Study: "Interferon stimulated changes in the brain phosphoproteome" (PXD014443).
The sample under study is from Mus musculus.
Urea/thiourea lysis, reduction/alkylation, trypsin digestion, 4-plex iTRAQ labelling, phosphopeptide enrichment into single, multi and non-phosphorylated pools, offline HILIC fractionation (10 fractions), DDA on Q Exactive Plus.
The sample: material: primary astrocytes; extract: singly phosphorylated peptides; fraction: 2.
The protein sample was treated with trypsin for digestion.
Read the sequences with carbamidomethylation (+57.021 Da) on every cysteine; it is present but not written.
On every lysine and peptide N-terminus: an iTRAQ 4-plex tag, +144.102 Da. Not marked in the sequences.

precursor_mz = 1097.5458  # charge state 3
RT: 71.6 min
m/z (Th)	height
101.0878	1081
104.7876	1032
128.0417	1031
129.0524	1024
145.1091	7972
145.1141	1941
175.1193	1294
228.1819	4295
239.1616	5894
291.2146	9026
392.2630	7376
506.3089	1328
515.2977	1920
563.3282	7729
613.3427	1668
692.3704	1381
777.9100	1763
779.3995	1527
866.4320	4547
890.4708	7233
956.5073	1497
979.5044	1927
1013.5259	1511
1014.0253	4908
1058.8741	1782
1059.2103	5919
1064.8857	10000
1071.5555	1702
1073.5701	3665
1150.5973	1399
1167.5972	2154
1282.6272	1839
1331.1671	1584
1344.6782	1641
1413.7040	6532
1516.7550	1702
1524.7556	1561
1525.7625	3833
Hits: {"LSTSPATRDEAAS[+79.9663]PGAKDTSLSSEGNTK": 0.95}
Modifications: phosphorylation on S13; Explained intensity: 66%; Bond coverage: 14 of 27; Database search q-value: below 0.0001
What each peak is: y1 (291.2146); y2 (392.2630); y3 (506.3089); y4 (563.3282); y5 (692.3704); y6 (779.3995); y7 (866.4320); y8 (979.5044); y10 (1167.5972); y11 (1282.6272); y12++ (777.9100); y15++ (890.4708); b9 (1073.5701); b12 (1344.6782); b4-H2O (515.2977); b13-H3PO4 (1413.7040); b18-H3PO4++ (1013.5259); precursor-H3PO4+++ (1064.8857); int PGAKD (613.3427); whole tag (145.1091)